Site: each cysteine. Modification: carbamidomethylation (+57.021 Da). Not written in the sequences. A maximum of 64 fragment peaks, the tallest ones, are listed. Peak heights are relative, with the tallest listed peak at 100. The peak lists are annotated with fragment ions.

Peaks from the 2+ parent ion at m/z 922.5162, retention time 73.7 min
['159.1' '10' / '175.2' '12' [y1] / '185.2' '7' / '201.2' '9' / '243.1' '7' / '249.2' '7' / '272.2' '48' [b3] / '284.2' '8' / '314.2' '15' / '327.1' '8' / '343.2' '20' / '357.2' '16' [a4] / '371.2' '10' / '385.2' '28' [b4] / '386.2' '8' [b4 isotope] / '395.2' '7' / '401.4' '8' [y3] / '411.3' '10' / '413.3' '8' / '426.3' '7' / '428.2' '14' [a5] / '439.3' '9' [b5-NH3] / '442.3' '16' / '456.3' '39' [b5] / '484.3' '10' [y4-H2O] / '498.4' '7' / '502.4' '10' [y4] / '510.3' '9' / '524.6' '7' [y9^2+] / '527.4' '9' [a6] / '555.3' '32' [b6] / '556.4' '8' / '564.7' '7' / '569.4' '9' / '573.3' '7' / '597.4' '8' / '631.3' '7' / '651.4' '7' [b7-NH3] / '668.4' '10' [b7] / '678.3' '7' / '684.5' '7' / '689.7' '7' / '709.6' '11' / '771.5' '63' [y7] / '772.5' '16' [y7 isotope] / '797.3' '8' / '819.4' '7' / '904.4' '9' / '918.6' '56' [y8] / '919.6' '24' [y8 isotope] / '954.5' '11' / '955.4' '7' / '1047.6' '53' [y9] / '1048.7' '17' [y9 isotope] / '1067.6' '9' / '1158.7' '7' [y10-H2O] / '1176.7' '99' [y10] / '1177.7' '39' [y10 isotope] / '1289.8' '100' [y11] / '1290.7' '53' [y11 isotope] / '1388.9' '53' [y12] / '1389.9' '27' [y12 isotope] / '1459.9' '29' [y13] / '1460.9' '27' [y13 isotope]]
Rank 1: AAEIAVLEEFPTATIIR [99%]
Modified residues: none; Formula: C84H138N20O26; Error: +4.7 ppm; Explained intensity: 76%; Species: Trypanosoma brucei; Order not fixed by the main ion series: A1-E3, P11-A13

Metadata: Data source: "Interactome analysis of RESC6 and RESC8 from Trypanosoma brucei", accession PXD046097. Material from Trypanosoma brucei was analysed. Sample conditions: strain: procyclic form 29-13; material: mitochondrial extract; extract: streptavidin pulldown of biotinylated proteins; genotype: RESC8-TurboID, RESC14 RNAi. Enzymatic digestion was performed using trypsin. Precursors were fragmented using HCD; instrument: Orbitrap Fusion Lumos. Fragment tolerance: 0.5 m/z.